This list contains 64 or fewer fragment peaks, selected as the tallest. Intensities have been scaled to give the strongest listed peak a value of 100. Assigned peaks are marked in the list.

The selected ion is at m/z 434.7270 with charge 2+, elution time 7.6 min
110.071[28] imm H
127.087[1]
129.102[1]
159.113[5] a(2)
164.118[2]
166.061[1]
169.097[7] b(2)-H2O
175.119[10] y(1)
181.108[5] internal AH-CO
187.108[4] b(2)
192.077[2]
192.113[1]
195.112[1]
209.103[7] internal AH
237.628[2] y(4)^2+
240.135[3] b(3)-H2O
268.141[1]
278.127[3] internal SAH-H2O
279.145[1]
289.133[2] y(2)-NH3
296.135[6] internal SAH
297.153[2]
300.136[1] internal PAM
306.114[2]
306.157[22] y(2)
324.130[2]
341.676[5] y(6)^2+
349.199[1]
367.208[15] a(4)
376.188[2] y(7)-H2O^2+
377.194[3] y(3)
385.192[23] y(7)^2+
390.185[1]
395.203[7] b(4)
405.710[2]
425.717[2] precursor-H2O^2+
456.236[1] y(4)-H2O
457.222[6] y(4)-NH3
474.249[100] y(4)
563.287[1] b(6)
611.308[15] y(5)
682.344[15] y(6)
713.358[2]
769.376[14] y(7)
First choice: VSAHPAMR
Estimated confidence: 99%
Calculated monoisotopic mass: 867.4385 Da | Mass error: +1.1 ppm | Bond coverage: 7 of 7 | From protein: Threonylcarbamoyl-AMP synthase (Amuc_0269, B2UMG3) | Location: 127-134 | Species: Akkermansia muciniphila | Measured neutral mass: 867.439 Da | Order not fixed by the main ion series: none

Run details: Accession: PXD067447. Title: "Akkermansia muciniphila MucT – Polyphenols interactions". Biological source: Akkermansia muciniphila ATCC BAA-835. Sample conditions: strain: MucT (ATCC BAA-835); material: cells; medium: basal medium; treatment: vehicle control; time: 21 h. The peptides come from proteins digested with trypsin. Tandem mass spectra were obtained on Orbitrap Exploris 480 by means of HCD fragmentation.